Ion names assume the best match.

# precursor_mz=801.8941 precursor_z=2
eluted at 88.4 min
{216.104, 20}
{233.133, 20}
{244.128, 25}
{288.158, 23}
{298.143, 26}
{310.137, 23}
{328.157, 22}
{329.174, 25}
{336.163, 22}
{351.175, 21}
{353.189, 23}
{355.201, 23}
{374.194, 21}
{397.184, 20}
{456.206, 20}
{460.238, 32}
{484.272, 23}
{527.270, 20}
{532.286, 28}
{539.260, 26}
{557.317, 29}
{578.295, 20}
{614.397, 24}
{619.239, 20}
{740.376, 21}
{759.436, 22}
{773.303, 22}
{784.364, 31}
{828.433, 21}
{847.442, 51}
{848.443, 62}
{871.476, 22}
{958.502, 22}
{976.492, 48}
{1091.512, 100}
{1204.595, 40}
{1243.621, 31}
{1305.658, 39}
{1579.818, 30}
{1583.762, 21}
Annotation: y5+ 532.286 | y8+ +PFA 847.442 | y9+ +E 976.492 | y10+ +D 1091.512 | y11+ +L 1204.595 | y12+ +T 1305.658 | b3+ +APE 298.143
Rank 1: APETLDEPFAASAQR, probable
PTMs: none; Chemical formula: C69H107N19O25; Precursor error: +3.2 ppm; Bond coverage: 6 of 14; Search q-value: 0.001; Order not shown by the fragments: A1-E3, P8-A10, A11-R15

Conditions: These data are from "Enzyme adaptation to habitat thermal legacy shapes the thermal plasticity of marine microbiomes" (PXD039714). The protease here was trypsin. MS instrument: TripleTOF 5600.